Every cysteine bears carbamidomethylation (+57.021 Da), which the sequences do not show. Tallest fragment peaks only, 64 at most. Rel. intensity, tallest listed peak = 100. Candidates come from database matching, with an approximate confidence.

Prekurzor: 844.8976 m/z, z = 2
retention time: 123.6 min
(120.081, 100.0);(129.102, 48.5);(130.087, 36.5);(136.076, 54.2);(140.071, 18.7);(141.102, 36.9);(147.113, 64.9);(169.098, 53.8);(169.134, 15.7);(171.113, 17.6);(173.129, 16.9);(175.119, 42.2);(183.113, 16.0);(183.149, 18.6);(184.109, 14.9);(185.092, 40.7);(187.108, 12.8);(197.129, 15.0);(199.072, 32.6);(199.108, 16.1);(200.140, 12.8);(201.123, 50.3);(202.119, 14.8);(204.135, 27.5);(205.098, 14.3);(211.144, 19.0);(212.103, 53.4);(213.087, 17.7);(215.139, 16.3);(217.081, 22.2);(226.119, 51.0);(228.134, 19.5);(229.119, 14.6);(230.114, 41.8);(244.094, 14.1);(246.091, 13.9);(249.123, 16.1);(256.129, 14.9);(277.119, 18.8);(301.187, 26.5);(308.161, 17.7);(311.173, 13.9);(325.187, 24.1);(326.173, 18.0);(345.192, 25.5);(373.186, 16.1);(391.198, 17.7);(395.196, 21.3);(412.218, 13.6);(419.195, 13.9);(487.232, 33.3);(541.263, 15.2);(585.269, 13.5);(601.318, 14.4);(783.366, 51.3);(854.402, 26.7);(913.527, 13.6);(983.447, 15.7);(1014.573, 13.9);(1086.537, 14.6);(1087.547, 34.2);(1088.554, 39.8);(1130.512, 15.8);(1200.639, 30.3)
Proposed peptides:
1. QTLSEFEAPTGYW(diox)K: highly likely
Modifications: dioxidation on W13
Calculated mass: 1687.7730 Da
Explained intensity: 39%
Bonds covered: 7 of 13
Peak assignments: 147.11 = y1 +K, 585.27 = y4 +GYW(diox), 783.37 = y6 +PT, 854.40 = y7 +A, 983.45 = y8 +E, 1130.51 = y9 +F, 230.11 = b2 +QT, 129.10 = y1-H2O, 130.09 = y1-NH3, 419.20 = y7-NH3(2+), 212.10 = b2-H2O, 213.09 = b2-NH3, 325.19 = b3-H2O, 326.17 = b3-NH3, 412.22 = b4-H2O, 541.26 = b5-H2O, 202.12 = a2, 256.13 = PTG internal, 120.08 = imm(F), 136.08 = imm(Y)

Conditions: The study covers Caenorhabditis elegans and Homo sapiens. Proteins were subjected to digestion with trypsin. Recorded with HCD fragmentation (instrument: Q Exactive HF).